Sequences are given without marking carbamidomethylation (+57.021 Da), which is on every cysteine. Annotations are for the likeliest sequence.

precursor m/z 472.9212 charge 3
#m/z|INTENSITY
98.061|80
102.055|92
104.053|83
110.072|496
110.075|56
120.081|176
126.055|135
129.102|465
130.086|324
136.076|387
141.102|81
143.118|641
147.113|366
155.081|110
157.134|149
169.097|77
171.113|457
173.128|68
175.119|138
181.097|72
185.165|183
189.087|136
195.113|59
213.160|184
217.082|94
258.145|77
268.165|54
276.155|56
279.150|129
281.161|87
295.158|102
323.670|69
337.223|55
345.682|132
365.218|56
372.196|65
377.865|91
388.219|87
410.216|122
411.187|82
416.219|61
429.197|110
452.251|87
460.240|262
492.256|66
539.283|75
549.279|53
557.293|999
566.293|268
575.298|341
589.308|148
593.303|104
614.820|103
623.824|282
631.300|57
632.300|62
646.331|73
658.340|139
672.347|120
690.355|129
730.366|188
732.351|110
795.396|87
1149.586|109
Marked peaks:
m/z 557.29: y5
m/z 143.12: a2
m/z 110.07: immonium H
m/z 129.10: y1-H2O
m/z 171.11: b2
m/z 147.11: y1
m/z 575.30: y11^2
m/z 130.09: y1-NH3
m/z 623.82: y12^2
m/z 566.29: y11-H2O^2
m/z 460.24: y4
m/z 589.31: internal-PPGLSH
m/z 658.34: y6
m/z 189.09: internal-SE-CO
m/z 279.15: y5^2
m/z 155.08: internal-PG
m/z 1149.59: y11
m/z 593.30: internal-PGLSHT
m/z 614.82: y12-H2O^2
m/z 217.08: internal-SE
m/z 102.06: immonium E
m/z 795.40: y7
m/z 452.25: internal-PPGLS
m/z 411.19: internal-PPSE
m/z 141.10: internal-AP-CO
m/z 258.15: y2-H2O
m/z 169.10: internal-AP
m/z 539.28: y5-H2O
m/z 492.26: internal-PGLSH
m/z 416.22: y12^3
m/z 195.11: internal-PP
m/z 276.16: y2
m/z 365.22: b4
m/z 337.22: a4
m/z 268.17: b3
First choice: VAPPGLSHTPPSEK
Probability correct: 99%
Lower-ranked matches: -
Mods: none
Backbone bonds with an ion: 9 of 13
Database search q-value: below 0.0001
Neutral mass: 1415.742 Da
Order taken from the database: V1-A2, G5-S7, P11-S12

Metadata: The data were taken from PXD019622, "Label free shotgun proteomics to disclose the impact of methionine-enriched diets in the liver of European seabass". Species: Dicentrarchus labrax. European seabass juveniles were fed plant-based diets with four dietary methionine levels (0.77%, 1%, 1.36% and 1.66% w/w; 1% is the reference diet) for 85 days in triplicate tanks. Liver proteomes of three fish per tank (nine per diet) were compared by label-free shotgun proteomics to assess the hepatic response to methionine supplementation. Recorded for this sample: material: liver; time: 85 days of feeding. Protein cleavage by trypsin. Tandem mass spectra were obtained on Q Exactive.